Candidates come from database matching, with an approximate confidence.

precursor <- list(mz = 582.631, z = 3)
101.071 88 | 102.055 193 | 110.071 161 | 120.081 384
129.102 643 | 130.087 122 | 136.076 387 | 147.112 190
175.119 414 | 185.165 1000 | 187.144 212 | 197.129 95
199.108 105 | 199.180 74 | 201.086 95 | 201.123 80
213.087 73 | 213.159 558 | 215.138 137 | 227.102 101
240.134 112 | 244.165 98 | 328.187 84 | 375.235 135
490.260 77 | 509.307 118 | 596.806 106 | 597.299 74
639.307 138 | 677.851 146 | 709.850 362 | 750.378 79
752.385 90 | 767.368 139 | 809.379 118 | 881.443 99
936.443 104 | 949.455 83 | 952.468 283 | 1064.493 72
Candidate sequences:
1) VLDPEKQADM[Oxidation]LDSLR - 0.99
Modifications: oxidation on M10
Molecular formula: C73H124N20O27S
Intensity explained: 51%
Cleavages seen: 9 of 14
From protein: Transformation/transcription domain-associated protein (TRRAP, Q9Y4A5)
Species: Homo sapiens
Neutral mass: 1744.871 Da
Peak annotations: 101.071 is immonium Q; 102.055 is immonium E; 175.119 is y1; 185.165 is a2; 199.108 is int. PE-CO; 201.123 is int. SL; 213.087 is int. DP; 213.159 is b2; 227.102 is int. PE; 328.187 is b3; 375.235 is y3; 490.260 is y4; 596.806 is y10²⁺; 677.851 is y12-CH4SO²⁺; 709.850 is y12²⁺; 750.378 is y6; 767.368 is y13²⁺; 936.443 is y8; 1064.493 is y9

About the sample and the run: The sample material stems from Homo sapiens. The proteins had been digested by trypsin. The peptide ions were fragmented by HCD.